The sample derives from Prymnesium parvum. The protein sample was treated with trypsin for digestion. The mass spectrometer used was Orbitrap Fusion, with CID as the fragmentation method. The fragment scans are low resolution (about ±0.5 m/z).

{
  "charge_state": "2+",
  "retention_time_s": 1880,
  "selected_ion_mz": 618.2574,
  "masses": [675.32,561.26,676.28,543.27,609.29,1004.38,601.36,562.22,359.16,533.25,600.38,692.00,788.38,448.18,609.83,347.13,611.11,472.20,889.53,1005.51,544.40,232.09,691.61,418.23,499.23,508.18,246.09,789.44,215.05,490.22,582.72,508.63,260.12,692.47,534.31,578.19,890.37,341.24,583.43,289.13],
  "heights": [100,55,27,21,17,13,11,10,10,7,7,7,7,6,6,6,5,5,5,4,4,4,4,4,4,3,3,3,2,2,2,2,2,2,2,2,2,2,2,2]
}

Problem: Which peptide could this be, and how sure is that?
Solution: AC[Carbamidomethyl]DTLPC[Carbamidomethyl]ENR, confident, 99%

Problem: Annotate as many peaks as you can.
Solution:
215.05 b2-NH3
232.09 b2
289.13 y2
347.13 b3
418.23 y3
448.18 b4
533.25 a5
543.27 b5-H2O
544.40 b5-H2O isotope
561.26 b5
562.22 b5 isotope
578.19 y4
582.72 y9 2+
609.29 parent-H2O 2+
675.32 y5
676.28 y5 isotope
788.38 y6
789.44 y6 isotope
889.53 y7
890.37 y7 isotope
1004.38 y8
1005.51 y8 isotope